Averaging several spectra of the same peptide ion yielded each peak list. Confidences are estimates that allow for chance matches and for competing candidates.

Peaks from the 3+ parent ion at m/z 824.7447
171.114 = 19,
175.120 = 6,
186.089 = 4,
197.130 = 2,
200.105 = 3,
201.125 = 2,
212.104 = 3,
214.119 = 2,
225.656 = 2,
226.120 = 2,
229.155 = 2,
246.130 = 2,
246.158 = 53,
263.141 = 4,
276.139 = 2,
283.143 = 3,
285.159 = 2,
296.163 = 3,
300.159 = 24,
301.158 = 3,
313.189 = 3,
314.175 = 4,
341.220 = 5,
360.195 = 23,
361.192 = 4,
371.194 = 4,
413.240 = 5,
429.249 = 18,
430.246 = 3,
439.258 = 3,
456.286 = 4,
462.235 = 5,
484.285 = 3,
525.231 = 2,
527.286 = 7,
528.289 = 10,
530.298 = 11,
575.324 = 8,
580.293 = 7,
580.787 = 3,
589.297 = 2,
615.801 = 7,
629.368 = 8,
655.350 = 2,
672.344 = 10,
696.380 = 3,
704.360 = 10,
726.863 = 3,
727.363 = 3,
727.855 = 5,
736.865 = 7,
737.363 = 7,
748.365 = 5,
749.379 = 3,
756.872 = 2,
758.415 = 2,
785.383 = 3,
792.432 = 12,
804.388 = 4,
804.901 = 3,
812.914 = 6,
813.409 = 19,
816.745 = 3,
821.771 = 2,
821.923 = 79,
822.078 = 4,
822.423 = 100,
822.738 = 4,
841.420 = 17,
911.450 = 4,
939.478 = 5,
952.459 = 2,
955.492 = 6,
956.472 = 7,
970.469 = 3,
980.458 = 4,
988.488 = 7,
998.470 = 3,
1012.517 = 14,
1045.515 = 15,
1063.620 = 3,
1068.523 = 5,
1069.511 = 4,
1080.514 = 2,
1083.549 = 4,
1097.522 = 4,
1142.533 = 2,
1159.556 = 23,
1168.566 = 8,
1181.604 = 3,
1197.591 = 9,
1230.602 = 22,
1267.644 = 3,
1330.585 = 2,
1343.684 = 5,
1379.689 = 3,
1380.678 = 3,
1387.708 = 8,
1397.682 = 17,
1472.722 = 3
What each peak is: y1 (175.12); y2 (246.16); y3 (361.19); y4 (462.24); y5 (575.32); y6 (704.36); y7 (841.42); y8 (988.49); y9 (1045.52); y10 (1159.56); y11 (1230.60); y11 2+ (615.80); y12 (1343.68); y12 2+ (672.34); y13 (1472.72); y13 2+ (736.87); y15 2+ (821.92); y8-H2O (970.47); y10-NH3 (1142.53); y13-H2O 2+ (727.86); y15-H2O 2+ (812.91); int. ELA-H2O (296.16); int. GIE (300.16); int. ELA (314.18); int. GIEL (413.24); int. GIE isotope (301.16); y13 2+ isotope (737.36); y15 2+ isotope (822.42)
Best match: FEVYYKGIELANGFHELTDAR - confident, 99%
Modifications: none
Theoretical neutral mass: 2471.2121 Da
Cleavages seen: 14 of 20
Protein match: Elongation factor P--(R)-beta-lysine ligase (epmA, P0A8N7)
Position in protein: 236-256
Taxon: Escherichia coli
Stretches of unproven order: F1-K6, G7-I8

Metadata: The material is from Escherichia coli. How were the ions fragmented? By HCD.